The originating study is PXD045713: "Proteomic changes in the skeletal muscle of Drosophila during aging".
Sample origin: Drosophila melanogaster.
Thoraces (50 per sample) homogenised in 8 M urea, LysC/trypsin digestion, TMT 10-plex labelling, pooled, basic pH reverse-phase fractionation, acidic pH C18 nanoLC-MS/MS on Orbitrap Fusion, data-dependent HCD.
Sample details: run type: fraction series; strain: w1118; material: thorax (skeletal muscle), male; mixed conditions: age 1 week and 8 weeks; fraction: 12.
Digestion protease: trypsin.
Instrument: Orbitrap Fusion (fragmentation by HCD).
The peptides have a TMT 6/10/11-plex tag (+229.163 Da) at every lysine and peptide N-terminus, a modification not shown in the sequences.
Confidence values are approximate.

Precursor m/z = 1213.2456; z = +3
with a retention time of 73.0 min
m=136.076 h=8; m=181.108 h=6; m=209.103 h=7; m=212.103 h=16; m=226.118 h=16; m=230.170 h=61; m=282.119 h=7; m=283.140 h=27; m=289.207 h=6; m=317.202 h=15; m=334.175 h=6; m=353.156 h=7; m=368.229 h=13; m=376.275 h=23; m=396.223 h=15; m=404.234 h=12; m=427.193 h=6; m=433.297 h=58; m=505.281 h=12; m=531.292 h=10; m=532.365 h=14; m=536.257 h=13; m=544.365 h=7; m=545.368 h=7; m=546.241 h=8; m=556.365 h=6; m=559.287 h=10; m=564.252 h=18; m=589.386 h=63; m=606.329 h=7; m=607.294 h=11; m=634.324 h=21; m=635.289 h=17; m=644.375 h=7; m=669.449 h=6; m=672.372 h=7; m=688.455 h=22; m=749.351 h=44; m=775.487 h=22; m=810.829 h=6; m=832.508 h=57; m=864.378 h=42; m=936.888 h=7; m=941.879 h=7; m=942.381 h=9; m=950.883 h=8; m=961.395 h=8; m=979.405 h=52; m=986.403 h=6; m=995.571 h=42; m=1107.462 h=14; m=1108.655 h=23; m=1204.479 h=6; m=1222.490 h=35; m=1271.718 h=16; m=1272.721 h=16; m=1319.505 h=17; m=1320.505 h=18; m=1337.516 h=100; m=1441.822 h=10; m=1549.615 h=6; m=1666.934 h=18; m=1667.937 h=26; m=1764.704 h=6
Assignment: SSTEDDDQDDPNAGSHAPQGLYLYGSVGVGK
Est. probability: 99%
Molecular formula: C149[13C]8H239N39[15N]2O58
Share of listed intensity explained: 89%
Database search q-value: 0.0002
From protein: LD23856p (FBgn 33734, Q7K4T8)
Location: 90-120
Species: Drosophila melanogaster
Marked peaks: 136.076 Y immonium | 181.108 int HA-CO | 209.103 int HA | 212.103 int PN | 226.118 int PQ | 230.170 tag ion | 282.119 int GSH | 283.140 int PNA | 289.207 a1+ | 317.202 b1+ | 334.175 int GLY | 353.156 int AGSH | 376.275 y1+ | 396.223 int PQGL | 404.234 b2+ | 427.193 int PNAGS | 433.297 y2+ | 505.281 b3+ | 532.365 y3+ | 559.287 int PQGLY | 564.252 int PNAGSH | 589.386 y4+ | 606.329 a4+ | 634.324 b4+ | 672.372 int PQGLYL | 688.455 y5+ | 749.351 b5+ | 775.487 y6+ | 832.508 y7+ | 864.378 b6+ | 941.879 b16-H2O++ | 942.381 b16-H2O++ isotope | 950.883 b16++ | 961.395 b7-H2O+ | 979.405 b7+ | 986.403 b17++ | 995.571 y8+ | 1107.462 b8+ | 1108.655 y9+ | 1204.479 b9-H2O+ | 1222.490 b9+ | 1271.718 y10+ | 1272.721 y10+ isotope | 1319.505 b10-H2O+ | 1320.505 b10-H2O+ isotope | 1337.516 b10+ | 1441.822 y12+ | 1666.934 y14+ | 1667.937 y14+ isotope